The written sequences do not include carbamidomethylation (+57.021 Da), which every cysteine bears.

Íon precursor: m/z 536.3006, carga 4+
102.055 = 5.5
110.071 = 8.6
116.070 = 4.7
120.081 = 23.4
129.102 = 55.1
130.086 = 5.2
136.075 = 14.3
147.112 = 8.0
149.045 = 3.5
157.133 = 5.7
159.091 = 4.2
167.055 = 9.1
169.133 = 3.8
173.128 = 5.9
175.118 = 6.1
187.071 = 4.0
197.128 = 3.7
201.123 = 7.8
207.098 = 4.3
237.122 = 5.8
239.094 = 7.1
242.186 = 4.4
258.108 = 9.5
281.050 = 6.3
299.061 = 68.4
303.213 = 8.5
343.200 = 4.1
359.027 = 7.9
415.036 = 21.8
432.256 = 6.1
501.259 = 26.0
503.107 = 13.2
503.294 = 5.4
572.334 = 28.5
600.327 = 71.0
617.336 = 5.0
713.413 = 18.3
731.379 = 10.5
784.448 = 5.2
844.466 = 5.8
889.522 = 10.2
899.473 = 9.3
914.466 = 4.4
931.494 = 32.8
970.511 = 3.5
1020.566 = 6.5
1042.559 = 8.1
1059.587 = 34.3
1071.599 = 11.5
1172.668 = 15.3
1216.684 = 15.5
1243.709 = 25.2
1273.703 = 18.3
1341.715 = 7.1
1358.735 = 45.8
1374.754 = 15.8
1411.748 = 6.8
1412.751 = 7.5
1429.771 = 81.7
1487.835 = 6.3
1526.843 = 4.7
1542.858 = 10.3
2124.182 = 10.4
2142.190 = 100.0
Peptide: VRMNVLADALKSINNAEKR
How sure: 99%
Chemical formula: C90H160N30O28S
Calculated monoisotopic mass: 2141.1739 Da
Mass error: -0.3 ppm
Bond coverage: 15 of 18
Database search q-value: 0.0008
Protein's organism: Mus musculus
Residues whose order the peaks leave open: V1-N4
Interpreted peaks:
102.055 = 5.5 "immonium E"
110.071 = 8.6 "n/a"
116.070 = 4.7 "n/a"
120.081 = 23.4 "b2-NH3(2+)"
129.102 = 55.1 "n/a"
130.086 = 5.2 "n/a"
136.075 = 14.3 "n/a"
147.112 = 8.0 "n/a"
149.045 = 3.5 "n/a"
157.133 = 5.7 "n/a"
159.091 = 4.2 "n/a"
167.055 = 9.1 "n/a"
169.133 = 3.8 "n/a"
173.128 = 5.9 "internal SI-CO"
175.118 = 6.1 "y1"
187.071 = 4.0 "internal AD"
197.128 = 3.7 "n/a"
201.123 = 7.8 "internal SI"
207.098 = 4.3 "n/a"
237.122 = 5.8 "n/a"
239.094 = 7.1 "n/a"
242.186 = 4.4 "internal LK"
258.108 = 9.5 "internal ADA"
281.050 = 6.3 "n/a"
299.061 = 68.4 "n/a"
303.213 = 8.5 "y2"
343.200 = 4.1 "n/a"
359.027 = 7.9 "n/a"
415.036 = 21.8 "n/a"
432.256 = 6.1 "y3"
501.259 = 26.0 "b4"
503.107 = 13.2 "n/a"
503.294 = 5.4 "y4"
572.334 = 28.5 "a5"
600.327 = 71.0 "b5"
617.336 = 5.0 "y5"
713.413 = 18.3 "b6"
731.379 = 10.5 "y6"
784.448 = 5.2 "b7"
844.466 = 5.8 "y7"
889.522 = 10.2 "n/a"
899.473 = 9.3 "b8"
914.466 = 4.4 "y8-NH3"
931.494 = 32.8 "y8"
970.511 = 3.5 "b9"
1020.566 = 6.5 "n/a"
1042.559 = 8.1 "y9-NH3"
1059.587 = 34.3 "y9"
1071.599 = 11.5 "precursor(2+)"
1172.668 = 15.3 "y10"
1216.684 = 15.5 "n/a"
1243.709 = 25.2 "y11"
1273.703 = 18.3 "n/a"
1341.715 = 7.1 "y12-NH3"
1358.735 = 45.8 "y12"
1374.754 = 15.8 "n/a"
1411.748 = 6.8 "n/a"
1412.751 = 7.5 "y13-NH3"
1429.771 = 81.7 "y13"
1487.835 = 6.3 "n/a"
1526.843 = 4.7 "n/a"
1542.858 = 10.3 "y14"
2124.182 = 10.4 "n/a"
2142.190 = 100.0 "n/a"

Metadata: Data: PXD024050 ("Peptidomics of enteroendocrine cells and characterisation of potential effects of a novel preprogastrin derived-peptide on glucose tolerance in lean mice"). The biological material was derived from Mus musculus. Peptidomics of mouse enteroendocrine cells (FACS-purified NeuroD1/YFP-positive cells), gastrointestinal tissue and primary intestinal culture supernatants to identify novel gut-derived peptides. Designs include regional comparison along the gut, basal versus forskolin/IBMX/glucose-stimulated secretion, and lean versus high fat diet-fed mice. Selected candidate peptides were then tested in vivo for effects on glucose tolerance. The peptides under study were measured in the absence of a protease digestion step. Acquired on Q Exactive.